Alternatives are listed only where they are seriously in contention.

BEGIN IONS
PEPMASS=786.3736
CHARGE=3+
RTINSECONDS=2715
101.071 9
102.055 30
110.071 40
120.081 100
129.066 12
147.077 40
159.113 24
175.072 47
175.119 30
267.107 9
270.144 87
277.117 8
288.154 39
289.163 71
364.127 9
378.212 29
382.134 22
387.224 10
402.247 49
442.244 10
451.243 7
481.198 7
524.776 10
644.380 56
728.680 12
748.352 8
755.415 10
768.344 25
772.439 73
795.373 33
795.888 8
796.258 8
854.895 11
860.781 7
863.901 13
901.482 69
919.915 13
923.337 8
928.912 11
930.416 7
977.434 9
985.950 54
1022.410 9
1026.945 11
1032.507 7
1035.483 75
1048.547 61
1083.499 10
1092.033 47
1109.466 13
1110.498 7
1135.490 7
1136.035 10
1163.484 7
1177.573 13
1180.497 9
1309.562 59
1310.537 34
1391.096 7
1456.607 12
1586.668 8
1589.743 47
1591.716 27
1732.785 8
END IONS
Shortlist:
1. SSLVDEHPEDAEFEQ(deam)KINRL	0.85
2. anything else	0.15
Modifications: deamidation on Q15
Chemical formula: C101H157N27O38
Monoisotopic mass: 2356.1183 Da
Precursor error: -8.2 ppm
Intensity explained: 50%
Bonds covered: 10 of 19
Protein: Pericentriolar material 1 protein (PCM1, Q15154)
Protein positions: 643-662
Species: Homo sapiens
Observed mass: 2356.099 Da
Peaks accounted for:
102.055  Imm-E
110.071  Imm-H
120.081  Imm-F
147.077  a2
175.072  b2
267.107  EH internal
270.144  b3-H2O
277.117  EF internal
288.154  b3
382.134  DEH internal
387.224  b4
402.247  y3
768.344  b7
919.915  y15-NH3²⁺
977.434  y16-NH3²⁺
985.950  y16²⁺
1026.945  b18-NH3²⁺
1035.483  b18²⁺
1092.033  y18²⁺
1109.466  b10
1180.497  b11
1309.562  b12
1456.607  b13

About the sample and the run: Organism(s): Homo sapiens. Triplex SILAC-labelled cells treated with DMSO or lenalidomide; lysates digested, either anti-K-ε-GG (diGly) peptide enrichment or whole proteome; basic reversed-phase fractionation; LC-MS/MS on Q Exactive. Recorded for this sample: extract: diGly (K-epsilon-GG) ubiquitin remnant enrichment; method: triplex SILAC (light/medium/heavy), basic reversed-phase fractionation, Q Exactive; silac mix: light DMSO, medium lenalidomide 1 uM, heavy lenalidomide 10 uM; fraction: 7. Spectra were acquired by HCD fragmentation.